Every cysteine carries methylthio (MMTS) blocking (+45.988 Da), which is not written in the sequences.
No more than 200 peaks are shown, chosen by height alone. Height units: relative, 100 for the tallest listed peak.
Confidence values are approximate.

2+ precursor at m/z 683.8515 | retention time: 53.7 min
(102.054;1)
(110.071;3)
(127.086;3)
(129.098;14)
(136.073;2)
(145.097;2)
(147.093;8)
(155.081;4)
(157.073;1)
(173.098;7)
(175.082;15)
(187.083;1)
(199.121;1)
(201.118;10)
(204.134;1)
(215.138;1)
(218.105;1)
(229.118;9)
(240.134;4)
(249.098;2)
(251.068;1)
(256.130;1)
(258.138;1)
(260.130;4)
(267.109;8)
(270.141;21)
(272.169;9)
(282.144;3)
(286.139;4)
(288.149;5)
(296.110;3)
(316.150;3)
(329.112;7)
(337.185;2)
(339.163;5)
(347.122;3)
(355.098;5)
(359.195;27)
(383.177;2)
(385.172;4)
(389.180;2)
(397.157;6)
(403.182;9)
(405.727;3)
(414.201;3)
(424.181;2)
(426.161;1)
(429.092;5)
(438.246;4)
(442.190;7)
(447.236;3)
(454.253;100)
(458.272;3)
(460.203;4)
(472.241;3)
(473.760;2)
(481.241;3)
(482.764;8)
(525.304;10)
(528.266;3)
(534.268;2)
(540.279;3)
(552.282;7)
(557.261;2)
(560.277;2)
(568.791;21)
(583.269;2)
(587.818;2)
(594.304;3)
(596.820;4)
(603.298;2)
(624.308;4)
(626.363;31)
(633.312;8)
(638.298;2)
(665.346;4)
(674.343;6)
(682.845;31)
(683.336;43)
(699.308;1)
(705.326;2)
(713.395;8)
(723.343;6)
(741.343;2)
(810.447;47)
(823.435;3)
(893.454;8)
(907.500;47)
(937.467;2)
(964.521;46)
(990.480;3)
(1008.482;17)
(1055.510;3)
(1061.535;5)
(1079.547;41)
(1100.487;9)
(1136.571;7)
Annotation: 272.169: y_2 +PR; 458.272: y_4 +VS; 626.363: y_6 +PA; 713.395: y_7 +S; 810.447: y_8 +P; 405.727: y_8^2; 907.500: y_9 +P; 454.253: y_9^2; 964.521: y_10 +G; 482.764: y_10^2; 1079.547: y_11 +D; 540.279: y_11^2; 596.820: y_12^2 +I; 403.182: b_4; 460.203: b_5 +G; 557.261: b_6 +P; 741.343: b_8 +PS; 473.760: y_10-H2O^2; 1061.535: y_11-H2O; 587.818: y_12-H2O^2; 385.172: b_4-H2O; 442.190: b_5-H2O; 990.480: b_11-H2O; 127.086: internal GP-CO; 155.081: internal GP; 229.118: internal ID; 256.130: internal SPA; 282.144: internal PPS; 286.139: internal IDG; 316.150: internal SID
Peptide call: SSIDGPPSPAVSPR 99%
Modifications: none; Monoisotopic mass: 1365.6888 Da; Share of listed intensity explained: 51%; Backbone bonds with an ion: 9 of 13; Precursor neutral mass: 1365.688 Da; Residues the ladder does not order: P9-A10, V11-S12, P13-R14

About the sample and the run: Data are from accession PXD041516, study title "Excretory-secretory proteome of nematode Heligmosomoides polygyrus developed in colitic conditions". The biological material was derived from Heligmosomoides polygyrus bakeri. Protein digestion was performed with trypsin. The instrument was LTQ Orbitrap Elite.